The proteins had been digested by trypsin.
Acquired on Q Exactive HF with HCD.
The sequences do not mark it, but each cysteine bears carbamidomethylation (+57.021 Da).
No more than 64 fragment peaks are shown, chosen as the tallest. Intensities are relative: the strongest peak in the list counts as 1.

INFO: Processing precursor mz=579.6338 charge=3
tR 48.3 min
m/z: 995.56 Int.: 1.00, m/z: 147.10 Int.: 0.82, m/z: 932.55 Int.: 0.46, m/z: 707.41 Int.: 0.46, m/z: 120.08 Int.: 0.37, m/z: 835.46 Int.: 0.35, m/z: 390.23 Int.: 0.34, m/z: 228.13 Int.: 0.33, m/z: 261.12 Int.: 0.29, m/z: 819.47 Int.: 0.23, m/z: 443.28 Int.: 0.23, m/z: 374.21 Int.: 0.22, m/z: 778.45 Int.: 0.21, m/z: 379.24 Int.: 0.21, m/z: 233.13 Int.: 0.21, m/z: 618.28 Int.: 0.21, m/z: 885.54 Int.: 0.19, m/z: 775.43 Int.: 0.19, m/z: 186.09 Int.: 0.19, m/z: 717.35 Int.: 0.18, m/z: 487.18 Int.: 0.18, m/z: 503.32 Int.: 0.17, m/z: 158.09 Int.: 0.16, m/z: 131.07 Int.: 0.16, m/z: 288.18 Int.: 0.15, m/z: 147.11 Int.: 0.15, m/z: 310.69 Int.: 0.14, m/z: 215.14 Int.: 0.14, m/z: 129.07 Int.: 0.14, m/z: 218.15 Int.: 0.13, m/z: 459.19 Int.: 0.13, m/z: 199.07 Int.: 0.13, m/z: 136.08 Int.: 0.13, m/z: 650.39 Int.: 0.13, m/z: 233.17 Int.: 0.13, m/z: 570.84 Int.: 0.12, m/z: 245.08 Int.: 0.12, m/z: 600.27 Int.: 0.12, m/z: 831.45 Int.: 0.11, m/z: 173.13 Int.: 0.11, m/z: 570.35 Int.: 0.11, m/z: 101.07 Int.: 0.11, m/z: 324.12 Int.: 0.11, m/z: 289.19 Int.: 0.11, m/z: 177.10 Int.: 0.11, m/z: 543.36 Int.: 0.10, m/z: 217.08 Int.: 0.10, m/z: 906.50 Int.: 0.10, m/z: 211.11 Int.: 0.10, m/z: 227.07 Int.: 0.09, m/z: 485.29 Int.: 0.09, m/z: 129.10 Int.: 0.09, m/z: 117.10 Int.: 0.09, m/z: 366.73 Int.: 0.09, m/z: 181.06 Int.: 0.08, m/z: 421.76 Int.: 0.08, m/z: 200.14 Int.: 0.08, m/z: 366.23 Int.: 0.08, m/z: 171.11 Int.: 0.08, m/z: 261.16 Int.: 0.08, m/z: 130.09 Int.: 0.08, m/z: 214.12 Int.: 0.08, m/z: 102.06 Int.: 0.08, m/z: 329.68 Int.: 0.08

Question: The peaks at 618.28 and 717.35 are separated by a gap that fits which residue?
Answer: The separation is 99.07, consistent with valine (V) at residue mass 99.07.

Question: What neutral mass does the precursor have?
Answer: 1735.880 Da, found by subtracting 1.00728 from the m/z and multiplying the difference by 3.

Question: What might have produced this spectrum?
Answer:
1. EDPYLVNAGAGFITAAK, probability 0.99

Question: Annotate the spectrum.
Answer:
m/z 102.06: a(1)
m/z 120.08: imm. F
m/z 129.10: y(1)-H2O
m/z 130.09: y(1)-NH3
m/z 136.08: imm. Y
m/z 147.11: y(1)
m/z 186.09: int GAG
m/z 200.14: y(2)-H2O
m/z 217.08: a(2)
m/z 218.15: y(2)
m/z 227.07: b(2)-H2O
m/z 245.08: b(2)
m/z 289.19: y(3)
m/z 324.12: b(3)-H2O
m/z 374.21: int PYL
m/z 390.23: y(4)
m/z 487.18: b(4)-H2O
m/z 503.32: y(5)
m/z 600.27: b(5)-H2O
m/z 618.28: b(5)
m/z 650.39: y(6)
m/z 707.41: y(7)
m/z 717.35: b(6)
m/z 778.45: y(8)
m/z 835.46: y(9)
m/z 906.50: y(10)

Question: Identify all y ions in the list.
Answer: y1, y2, y3, y4, y5, y6, y7, y8, y9 and y10.

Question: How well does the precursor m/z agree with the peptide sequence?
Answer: Theoretical m/z 579.6333; mass error +0.8 ppm.

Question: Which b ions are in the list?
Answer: b2, b5 and b6.